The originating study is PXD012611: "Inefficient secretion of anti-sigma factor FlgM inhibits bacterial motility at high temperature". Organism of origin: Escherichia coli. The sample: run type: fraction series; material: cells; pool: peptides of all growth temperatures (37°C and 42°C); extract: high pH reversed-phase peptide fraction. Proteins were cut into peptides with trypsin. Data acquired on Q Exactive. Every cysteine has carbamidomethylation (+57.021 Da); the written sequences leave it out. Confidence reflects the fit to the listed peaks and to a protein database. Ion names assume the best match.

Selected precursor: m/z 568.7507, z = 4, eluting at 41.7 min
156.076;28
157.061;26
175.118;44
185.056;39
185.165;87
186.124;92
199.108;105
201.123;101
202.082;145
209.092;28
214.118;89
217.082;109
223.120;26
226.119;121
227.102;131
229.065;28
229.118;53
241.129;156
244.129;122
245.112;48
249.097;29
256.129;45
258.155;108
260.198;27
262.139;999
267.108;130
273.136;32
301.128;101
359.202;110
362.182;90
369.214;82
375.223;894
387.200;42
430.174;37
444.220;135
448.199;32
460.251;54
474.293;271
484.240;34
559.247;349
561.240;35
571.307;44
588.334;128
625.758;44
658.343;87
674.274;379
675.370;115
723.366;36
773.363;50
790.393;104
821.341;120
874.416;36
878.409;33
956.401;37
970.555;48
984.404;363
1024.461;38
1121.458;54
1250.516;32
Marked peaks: 262.139: y2 +DK | 375.223: y3 +I | 474.293: y4 +V | 588.334: y5 +N | 675.370: y6 +S | 790.393: y7 +D | 258.155: b2 +TR | 387.200: b3 +E | 444.220: b4 +G | 559.247: b5 +N[Deamidated] | 674.274: b6 +D | 821.341: b7 +F | 984.404: b8 +Y | 1121.458: b9 +H | 561.240: b9^2 | 1250.516: b10 +E | 625.758: b10^2 | 244.129: y2-18 | 245.112: y2-17 | 571.307: y5-17 | 658.343: y6-17 | 773.363: y7-17 | 874.416: y8-17 | 241.129: b2-17 | 359.202: a3 | 186.124: internal NV-28 | 201.123: internal ID-28 | 202.082: internal SN | 214.118: internal NV | 217.082: internal TD | 229.118: internal ID | 249.097: internal HE-18 | 267.108: internal HE | 273.136: internal YH-28 | 301.128: internal YH | 430.174: internal YHE | 448.199: internal FYH
Top hit: TREGN[Deamidated]DFYHEMTDSNVIDK - 99%
Modifications: deamidation on N5; Molecular formula: C95H142N26O37S; Protein: ATP synthase subunit beta (atpD, P0ABB6); Location: 184-202; Organism: Escherichia coli; Precursor neutral mass: 2270.974 Da; Order taken from the database: T1-R2, M11-T12, D18-K19